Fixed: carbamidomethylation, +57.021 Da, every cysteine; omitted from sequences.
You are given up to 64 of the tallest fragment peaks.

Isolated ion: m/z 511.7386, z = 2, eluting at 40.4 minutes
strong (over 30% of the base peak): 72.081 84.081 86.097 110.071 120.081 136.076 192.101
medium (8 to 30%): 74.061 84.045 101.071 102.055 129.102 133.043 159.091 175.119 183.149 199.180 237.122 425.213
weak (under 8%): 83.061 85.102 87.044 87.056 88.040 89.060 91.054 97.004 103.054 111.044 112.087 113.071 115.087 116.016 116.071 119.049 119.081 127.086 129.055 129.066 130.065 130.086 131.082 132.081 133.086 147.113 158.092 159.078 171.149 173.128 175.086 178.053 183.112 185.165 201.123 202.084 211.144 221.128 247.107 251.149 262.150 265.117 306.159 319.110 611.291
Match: YTFWYSR 98%
Formula: C51H63N11O12
Explained intensity: 34%
Stretches of unproven order: Y1-T2
Explained peaks: 74.061 immonium T, 112.087 immonium R-17, 120.081 immonium F, 136.076 immonium Y, 158.092 y1-17, 159.091 immonium W, 175.119 y1, 237.122 a2, 247.107 b2-18, 262.150 y2, 265.117 b2, 425.213 y3, 611.291 y4

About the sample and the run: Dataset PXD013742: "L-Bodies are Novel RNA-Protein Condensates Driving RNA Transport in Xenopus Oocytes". Species sampled: Xenopus laevis. Formaldehyde cross-linked oocyte lysate, Sephacryl S400 size-exclusion, immunoprecipitation of void fractions, tryptic digestion, C18 Sep-Pak desalting; 90 min reversed-phase C18 gradient on Agilent 1200 HPLC with Q Exactive Plus. Conditions of this sample: material: oocyte lysate, cross-linked, size-exclusion void-volume fractions; time: stage II oocyte. Proteolysis: trypsin.